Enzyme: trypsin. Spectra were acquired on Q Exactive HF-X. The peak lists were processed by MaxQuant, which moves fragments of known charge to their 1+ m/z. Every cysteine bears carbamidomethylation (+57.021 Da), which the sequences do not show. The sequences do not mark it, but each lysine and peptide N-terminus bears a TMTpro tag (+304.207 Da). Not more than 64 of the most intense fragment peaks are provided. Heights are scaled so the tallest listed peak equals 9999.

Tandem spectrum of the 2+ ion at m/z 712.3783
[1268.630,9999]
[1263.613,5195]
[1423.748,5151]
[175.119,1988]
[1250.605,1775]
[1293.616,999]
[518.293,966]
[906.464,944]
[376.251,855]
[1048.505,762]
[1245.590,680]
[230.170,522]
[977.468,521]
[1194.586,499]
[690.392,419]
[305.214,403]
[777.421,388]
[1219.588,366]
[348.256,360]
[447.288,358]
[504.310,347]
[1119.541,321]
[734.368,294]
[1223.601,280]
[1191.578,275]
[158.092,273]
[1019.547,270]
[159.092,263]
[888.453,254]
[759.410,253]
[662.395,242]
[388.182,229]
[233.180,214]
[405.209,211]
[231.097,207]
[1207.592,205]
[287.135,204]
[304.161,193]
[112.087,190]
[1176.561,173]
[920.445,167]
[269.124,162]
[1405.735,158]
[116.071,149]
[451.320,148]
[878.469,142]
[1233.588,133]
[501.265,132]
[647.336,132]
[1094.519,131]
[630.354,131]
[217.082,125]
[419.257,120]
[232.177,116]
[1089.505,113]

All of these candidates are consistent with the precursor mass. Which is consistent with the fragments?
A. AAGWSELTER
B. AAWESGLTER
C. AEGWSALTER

Option A. The counts of b and y ions that match are 16 for A, 10 for B and 8 for C.

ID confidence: 99%
Fragment assignments:
- 112.087: immonium R-NH3
- 158.092: y1-NH3
- 159.092: immonium W
- 175.119: y1
- 287.135: y2-NH3
- 304.161: y2
- 305.214: whole tag
- 348.256: a1
- 376.251: b1
- 388.182: y3-NH3
- 405.209: y3
- 447.288: b2
- 501.265: y4-NH3
- 504.310: b3
- 518.293: y4
- 647.336: y5
- 662.395: a4
- 690.392: b4
- 734.368: y6
- 759.410: b5-H2O
- 777.421: b5
- 878.469: a6
- 888.453: b6-H2O
- 906.464: b6
- 920.445: y7
- 977.468: y8
- 1019.547: b7
- 1048.505: y9
- 1423.748: precursor